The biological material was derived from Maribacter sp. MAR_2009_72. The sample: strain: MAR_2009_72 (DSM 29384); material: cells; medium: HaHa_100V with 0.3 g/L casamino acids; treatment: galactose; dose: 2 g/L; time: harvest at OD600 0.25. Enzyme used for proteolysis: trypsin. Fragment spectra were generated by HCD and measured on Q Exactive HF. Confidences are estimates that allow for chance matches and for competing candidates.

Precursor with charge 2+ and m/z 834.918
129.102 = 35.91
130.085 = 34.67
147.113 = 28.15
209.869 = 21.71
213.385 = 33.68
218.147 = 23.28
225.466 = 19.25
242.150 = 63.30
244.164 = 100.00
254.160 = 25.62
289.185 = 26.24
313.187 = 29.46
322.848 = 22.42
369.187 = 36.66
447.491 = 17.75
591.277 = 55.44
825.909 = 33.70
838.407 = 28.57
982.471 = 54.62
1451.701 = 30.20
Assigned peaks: 129.102 is y1-H2O, 130.085 is y1-NH3, 147.113 is y1, 218.147 is y2, 254.160 is b2, 289.185 is y3, 369.187 is b3, 825.909 is p-H2O 2+, 838.407 is b8, 982.471 is b10, 1451.701 is b15
Assignment: RPDAGNINGSPETAAAK - 90%
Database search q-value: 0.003
Observed mass: 1667.821 Da